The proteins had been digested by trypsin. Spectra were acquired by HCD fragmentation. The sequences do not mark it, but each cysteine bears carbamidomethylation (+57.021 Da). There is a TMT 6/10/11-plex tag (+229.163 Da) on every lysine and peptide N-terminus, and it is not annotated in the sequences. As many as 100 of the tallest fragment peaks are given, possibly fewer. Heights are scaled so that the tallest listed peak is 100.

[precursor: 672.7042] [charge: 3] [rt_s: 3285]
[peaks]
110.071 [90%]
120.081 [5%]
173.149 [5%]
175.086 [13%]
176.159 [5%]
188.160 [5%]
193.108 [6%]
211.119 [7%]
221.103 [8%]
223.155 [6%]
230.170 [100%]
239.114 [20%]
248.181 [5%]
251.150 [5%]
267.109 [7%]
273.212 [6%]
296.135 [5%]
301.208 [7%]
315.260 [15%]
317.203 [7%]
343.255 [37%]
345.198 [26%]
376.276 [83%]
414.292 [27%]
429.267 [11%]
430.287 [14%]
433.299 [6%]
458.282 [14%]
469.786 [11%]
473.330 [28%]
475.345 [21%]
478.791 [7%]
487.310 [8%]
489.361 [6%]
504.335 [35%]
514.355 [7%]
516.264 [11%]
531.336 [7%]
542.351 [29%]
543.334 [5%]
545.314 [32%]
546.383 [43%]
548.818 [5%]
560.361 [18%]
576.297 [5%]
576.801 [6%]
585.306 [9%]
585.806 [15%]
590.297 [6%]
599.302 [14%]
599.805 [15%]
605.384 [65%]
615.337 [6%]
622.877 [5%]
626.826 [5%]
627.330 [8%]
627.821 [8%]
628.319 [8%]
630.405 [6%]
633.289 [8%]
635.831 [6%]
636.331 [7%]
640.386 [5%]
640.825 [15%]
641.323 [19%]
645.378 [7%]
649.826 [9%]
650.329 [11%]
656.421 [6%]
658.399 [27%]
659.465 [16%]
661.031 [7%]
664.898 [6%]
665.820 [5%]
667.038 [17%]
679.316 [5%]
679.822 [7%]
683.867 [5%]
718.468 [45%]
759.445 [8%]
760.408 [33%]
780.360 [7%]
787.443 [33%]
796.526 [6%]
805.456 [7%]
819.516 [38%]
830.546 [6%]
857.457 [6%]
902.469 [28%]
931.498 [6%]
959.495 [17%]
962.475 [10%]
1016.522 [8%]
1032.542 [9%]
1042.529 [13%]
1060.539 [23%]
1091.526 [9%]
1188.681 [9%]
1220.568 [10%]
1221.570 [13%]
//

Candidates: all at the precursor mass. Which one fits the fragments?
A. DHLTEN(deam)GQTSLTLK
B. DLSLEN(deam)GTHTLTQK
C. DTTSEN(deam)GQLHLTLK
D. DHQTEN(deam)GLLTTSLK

Answer: B

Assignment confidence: confident, 99%
Fragment ions:
| m/z | ion |
|---|---|
| 376.276 | y1 |
| 504.335 | y2 |
| 605.384 | y3 |
| 718.468 | y4 |
| 819.516 | y5 |
| 478.791 | y6^2+ |
| 615.337 | y9^2+ |
| 345.198 | b1 |
| 458.282 | b2 |
| 545.314 | b3 |
| 658.399 | b4 |
| 787.443 | b5 |
| 902.469 | b6 |
| 959.495 | b7 |
| 1060.539 | b8 |
| 599.302 | b9^2+ |
| 649.826 | b10^2+ |
| 487.310 | y2-17 |
| 469.786 | y6-18^2+ |
| 548.818 | y8-18^2+ |
| 640.386 | b4-18 |
| 1042.529 | b8-18 |
| 590.297 | b9-18^2+ |
| 640.825 | b10-18^2+ |
| 317.203 | a1 |
| 430.287 | a2 |
| 630.405 | a4 |
| 759.445 | a5 |
| 931.498 | a7 |
| 1032.542 | a8 |
| 667.038 | precursor-17^3+ |
| 211.119 | internal TH-28 |
| 221.103 | internal TH-18 |
| 239.114 | internal TH |
| 296.135 | internal GTH |
| 110.071 | imm(H) |
| 230.170 | intact tag |
| 599.805 | b9^2+ isotope |
| 641.323 | b10-18^2+ isotope |
| 650.329 | b10^2+ isotope |